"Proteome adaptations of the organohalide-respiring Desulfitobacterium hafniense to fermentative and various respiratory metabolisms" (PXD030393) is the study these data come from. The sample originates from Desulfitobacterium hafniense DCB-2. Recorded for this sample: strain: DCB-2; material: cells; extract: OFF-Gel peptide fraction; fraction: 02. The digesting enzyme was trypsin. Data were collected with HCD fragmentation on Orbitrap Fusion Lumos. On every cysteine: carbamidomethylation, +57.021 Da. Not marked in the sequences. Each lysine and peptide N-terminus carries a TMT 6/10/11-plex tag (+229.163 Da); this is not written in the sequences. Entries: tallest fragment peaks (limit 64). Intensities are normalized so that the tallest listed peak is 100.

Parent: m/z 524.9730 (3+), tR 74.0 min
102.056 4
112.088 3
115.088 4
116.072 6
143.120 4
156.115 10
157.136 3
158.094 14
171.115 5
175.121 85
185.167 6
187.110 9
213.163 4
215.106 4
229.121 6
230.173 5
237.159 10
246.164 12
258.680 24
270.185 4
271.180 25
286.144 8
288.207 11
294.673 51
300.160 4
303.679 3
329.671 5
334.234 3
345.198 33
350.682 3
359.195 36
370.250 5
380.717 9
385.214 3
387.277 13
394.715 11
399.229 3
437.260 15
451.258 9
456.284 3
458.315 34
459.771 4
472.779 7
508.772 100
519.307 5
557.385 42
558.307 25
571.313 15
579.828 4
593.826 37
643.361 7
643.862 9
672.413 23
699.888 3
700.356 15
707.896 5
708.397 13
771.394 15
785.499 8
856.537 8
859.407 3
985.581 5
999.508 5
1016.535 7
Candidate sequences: {"SRDEALDVAVIR": "99%"}
Formula: C64[13C]4H118N19[15N]O22; Calculated mass: 1571.8834 Da; Intensity explained: 81%; Measured neutral mass: 1571.897 Da; Order taken from the database: S1-R2
Assignments:
- immonium E, 102.056
- immonium R-NH3, 112.088
- int VA-CO, 143.120
- y1-NH3, 158.094
- int VA, 171.115
- y1, 175.121
- int VI-CO, 185.167
- int DV-CO, 187.110
- int VI, 213.163
- int DV, 215.106
- int LD, 229.121
- intact tag, 230.173
- b2++, 237.159
- int VAV, 270.185
- y2-NH3, 271.180
- int DVA, 286.144
- y2, 288.207
- b3++, 294.673
- int ALD, 300.160
- b4-NH3++, 350.682
- b4++, 359.195
- y3-NH3, 370.250
- int DVAV, 385.214
- y3, 387.277
- b5++, 394.715
- int ALDV, 399.229
- b6++, 451.258
- b2-NH3, 456.284
- y4, 458.315
- b7++, 508.772
- y5, 557.385
- b8++, 558.307
- b3-NH3, 571.313
- b9++, 593.826
- b10++, 643.361
- b10++ isotope, 643.862
- y6, 672.413
- b4-NH3, 700.356
- b5-NH3, 771.394
- y7, 785.499
- y8, 856.537
- y9, 985.581
- b7-NH3, 999.508
- b7, 1016.535